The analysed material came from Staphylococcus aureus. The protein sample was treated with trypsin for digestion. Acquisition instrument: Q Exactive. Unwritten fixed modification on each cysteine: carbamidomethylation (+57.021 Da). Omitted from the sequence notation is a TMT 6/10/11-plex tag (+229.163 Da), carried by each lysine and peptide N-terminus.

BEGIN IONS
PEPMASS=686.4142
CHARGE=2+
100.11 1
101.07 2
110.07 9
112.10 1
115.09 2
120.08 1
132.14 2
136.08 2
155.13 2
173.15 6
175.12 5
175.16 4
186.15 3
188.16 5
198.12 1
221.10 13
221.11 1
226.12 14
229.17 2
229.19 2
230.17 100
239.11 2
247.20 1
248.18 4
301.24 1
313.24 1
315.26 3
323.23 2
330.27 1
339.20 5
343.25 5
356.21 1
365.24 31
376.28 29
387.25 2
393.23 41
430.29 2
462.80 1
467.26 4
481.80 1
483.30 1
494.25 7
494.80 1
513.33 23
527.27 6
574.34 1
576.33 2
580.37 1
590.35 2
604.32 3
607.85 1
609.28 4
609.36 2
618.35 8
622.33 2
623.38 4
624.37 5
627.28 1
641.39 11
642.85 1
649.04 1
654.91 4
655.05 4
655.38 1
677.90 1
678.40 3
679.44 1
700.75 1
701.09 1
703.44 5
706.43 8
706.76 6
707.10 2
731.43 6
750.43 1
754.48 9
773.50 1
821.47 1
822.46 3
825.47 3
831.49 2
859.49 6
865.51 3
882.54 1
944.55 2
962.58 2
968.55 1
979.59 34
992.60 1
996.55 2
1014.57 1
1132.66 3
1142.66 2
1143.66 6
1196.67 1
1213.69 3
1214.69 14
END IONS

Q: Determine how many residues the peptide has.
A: Residue count: 7.

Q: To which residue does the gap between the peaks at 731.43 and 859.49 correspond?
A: Measured gap 128.06 versus residue mass 128.06: a match to glutamine (Q).

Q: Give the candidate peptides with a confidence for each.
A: YPQIQHK (99%)

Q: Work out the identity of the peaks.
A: tag ion 230.17, b1 393.23, y6 979.59, a1 365.24, y1 376.28, y2 513.33, internal PQ 226.12, y3 641.39, Imm-H 110.07, y4 754.48, b3 618.35, b4 731.43, b5 859.49, y3-NH3 624.37, internal PQI 339.20, a4 703.44, y3-H2O 623.38, internal PQIQ 467.26, internal PQIQH 604.32, y5-NH3 865.51, b6 996.55, a5 831.49, Imm-Y 136.08, a3 590.35, Imm-Q 101.07, internal PQ-CO 198.12, parent-NH3++ 677.90, y5 882.54, a6 968.55

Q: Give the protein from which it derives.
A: CDP-glycerol glycerophosphotransferase (AS572_09520, A0AAP7YTE9), residues 537 to 543; the same sequence is also encoded elsewhere (other genes: 21).

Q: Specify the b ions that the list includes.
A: b1, b3, b4, b5 and b6.

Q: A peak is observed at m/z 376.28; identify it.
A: The annotation at m/z 376.28 is y1, which stands for the last residue (K), charge 1+.